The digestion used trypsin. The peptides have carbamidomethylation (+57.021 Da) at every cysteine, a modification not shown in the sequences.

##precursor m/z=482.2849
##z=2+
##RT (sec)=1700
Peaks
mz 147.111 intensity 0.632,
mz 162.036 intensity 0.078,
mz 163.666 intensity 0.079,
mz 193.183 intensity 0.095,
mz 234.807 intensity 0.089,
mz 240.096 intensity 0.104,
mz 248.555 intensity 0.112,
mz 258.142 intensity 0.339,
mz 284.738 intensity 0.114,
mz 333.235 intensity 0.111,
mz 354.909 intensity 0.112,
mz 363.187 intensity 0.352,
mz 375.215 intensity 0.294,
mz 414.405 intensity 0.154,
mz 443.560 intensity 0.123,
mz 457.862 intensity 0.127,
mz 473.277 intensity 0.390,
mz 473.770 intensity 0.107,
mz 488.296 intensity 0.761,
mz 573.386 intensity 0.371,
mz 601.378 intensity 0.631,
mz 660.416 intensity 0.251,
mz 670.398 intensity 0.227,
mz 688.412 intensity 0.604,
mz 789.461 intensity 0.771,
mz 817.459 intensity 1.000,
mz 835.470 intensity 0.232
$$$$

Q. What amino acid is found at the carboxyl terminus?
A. Lysine, K.

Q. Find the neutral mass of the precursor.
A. 962.555 Da, calculated as (m/z − 1.00728) × 2.

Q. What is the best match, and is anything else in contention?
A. RAFILSEK
Certainty: almost certain

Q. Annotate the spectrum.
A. y1 +K at 147.111, y3 +SE at 363.187, b3 +RAF at 375.215, b4 +I at 488.296, b5 +L at 601.378, b6 +S at 688.412, b7 +E at 817.459, y2-18 at 258.142, y7-18 at 789.461, b6-18 at 670.398, a5 at 573.386, a6 at 660.416, precursor-18^2 at 473.277, precursor-17^2 at 473.770

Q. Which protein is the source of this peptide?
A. (thale cress) hypothetical protein (At3g51010, A0A654FGM2), residues 129 to 136 (not unique: other genes encoding it, 2).

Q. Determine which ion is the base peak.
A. For m/z 817.459, the assignment is b7: the first 7 residues (RAFILSE), charge 1+.

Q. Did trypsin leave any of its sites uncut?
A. Cleavage was missed after R1, for a total of 1.

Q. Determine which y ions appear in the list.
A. y1 and y3.